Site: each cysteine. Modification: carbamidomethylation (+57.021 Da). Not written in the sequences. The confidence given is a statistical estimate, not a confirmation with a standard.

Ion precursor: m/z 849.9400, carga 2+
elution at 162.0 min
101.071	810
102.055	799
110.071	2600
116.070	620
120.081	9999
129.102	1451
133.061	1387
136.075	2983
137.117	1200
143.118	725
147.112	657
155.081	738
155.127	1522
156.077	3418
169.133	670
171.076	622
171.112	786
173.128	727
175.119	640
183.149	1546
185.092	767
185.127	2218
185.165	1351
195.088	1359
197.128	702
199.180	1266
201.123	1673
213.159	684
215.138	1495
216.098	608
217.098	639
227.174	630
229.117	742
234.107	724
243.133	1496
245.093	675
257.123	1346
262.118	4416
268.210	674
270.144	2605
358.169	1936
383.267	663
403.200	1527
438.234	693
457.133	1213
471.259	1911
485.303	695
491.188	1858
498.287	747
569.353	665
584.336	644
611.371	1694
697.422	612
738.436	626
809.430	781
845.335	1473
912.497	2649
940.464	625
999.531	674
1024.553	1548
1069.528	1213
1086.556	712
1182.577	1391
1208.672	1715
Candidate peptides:
1. FNNDPSIDVLLLTTH (prob. 0.99)
Mods: none
Mass error: +1.8 ppm
Explained intensity: 35%
Protein match: TATA-binding protein-associated factor 172 (BTAF1, O14981)
Location: 1693-1707
Observed mass: 1697.865 Da
Stretches of unproven order: F1-N2, N3-D4, P5-V9
Fragment annotation: y1 at 156.077, y2 at 257.123, y3 at 358.169, y4 at 471.259, y5 at 584.336, y6 at 697.422, y11 at 1208.672, b2 at 262.118, b4 at 491.188, b2-NH3 at 245.093, imm(H) at 110.071, imm(F) at 120.081

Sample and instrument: Sample: Homo sapiens. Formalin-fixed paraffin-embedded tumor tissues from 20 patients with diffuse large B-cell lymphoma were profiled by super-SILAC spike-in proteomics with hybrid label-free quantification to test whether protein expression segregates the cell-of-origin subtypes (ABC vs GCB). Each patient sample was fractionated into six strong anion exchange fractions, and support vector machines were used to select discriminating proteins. The spectra were recorded with HCD fragmentation.